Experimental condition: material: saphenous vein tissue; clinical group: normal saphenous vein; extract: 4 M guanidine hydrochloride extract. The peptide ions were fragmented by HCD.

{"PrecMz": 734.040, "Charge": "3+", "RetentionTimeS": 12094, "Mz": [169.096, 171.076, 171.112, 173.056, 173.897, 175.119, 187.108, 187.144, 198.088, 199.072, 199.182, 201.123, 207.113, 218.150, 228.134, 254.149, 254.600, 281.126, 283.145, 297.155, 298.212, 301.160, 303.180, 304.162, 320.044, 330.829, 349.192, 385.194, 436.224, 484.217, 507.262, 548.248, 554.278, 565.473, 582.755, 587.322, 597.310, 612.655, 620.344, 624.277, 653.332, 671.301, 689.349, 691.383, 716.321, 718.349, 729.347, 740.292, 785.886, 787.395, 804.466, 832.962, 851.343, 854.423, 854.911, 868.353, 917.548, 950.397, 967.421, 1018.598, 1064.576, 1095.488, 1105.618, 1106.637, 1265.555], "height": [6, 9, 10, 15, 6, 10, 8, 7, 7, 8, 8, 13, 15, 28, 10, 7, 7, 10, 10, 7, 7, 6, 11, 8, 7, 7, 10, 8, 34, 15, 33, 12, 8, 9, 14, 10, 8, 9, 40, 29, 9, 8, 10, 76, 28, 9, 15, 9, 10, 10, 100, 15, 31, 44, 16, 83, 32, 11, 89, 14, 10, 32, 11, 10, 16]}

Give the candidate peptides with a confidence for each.
#1 [+43.0058]-ENTNHTQVQSTLLALASMAK: near certain, 99%

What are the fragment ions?
804.466: y8, 967.421: b8, 868.353: b7, 691.383: y7, 620.344: y6, 436.224: y4, 507.262: y5, 917.548: y9, 1095.488: b9, 851.343: b7-NH3, 218.150: y2, 1265.555: b11-H2O, 484.217: b8 2+, 173.056: b1, 582.755: b10-H2O 2+, 1018.598: y10, 201.123: y2-NH3, 548.248: b9 2+, 950.397: b8-NH3, 1105.618: y11, 228.134: int QV, 349.192: y3, 740.292: b6, 298.212: int LLA

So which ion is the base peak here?
The ion y8 accounts for m/z 804.466: the last 8 residues (LALASMAK), charge 1+.